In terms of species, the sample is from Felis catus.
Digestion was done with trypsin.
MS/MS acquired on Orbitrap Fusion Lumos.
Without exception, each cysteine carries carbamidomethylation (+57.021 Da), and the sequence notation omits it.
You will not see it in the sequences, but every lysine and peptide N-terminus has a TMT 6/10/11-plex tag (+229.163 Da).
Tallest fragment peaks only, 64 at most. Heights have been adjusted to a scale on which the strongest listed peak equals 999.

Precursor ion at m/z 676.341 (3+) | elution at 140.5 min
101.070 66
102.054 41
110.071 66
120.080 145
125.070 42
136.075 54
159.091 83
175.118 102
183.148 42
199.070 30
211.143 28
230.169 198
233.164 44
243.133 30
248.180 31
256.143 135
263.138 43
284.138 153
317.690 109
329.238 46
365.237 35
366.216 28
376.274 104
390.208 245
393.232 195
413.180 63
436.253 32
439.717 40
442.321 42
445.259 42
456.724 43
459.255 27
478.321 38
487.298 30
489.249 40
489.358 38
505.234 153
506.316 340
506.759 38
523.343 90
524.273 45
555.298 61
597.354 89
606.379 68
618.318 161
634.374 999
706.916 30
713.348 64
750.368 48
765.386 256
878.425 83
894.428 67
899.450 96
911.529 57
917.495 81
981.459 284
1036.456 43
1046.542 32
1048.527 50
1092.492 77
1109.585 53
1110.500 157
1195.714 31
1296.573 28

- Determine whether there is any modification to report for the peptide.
  No, none.

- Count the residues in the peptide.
  Residue count: 14.

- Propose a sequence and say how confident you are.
  YIQPWESEFIDSQR [0.99]

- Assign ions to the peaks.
  b3: 634.374
b2: 506.316
y8: 981.459
y6: 765.386
y3: 390.208
intact tag: 230.169
b1: 393.232
y5: 618.318
y9: 1110.500
internal PW: 284.138
y4: 505.234
imm(F): 120.080
internal PW-CO: 256.143
y1: 175.118
imm(W): 159.091
y9-H2O: 1092.492
a3: 606.379
y7: 894.428
imm(Q): 101.070
internal PWE: 413.180
imm(Y): 136.075
imm(E): 102.054
a2: 478.321
a1: 365.237
b6: 1046.542
y10: 1296.573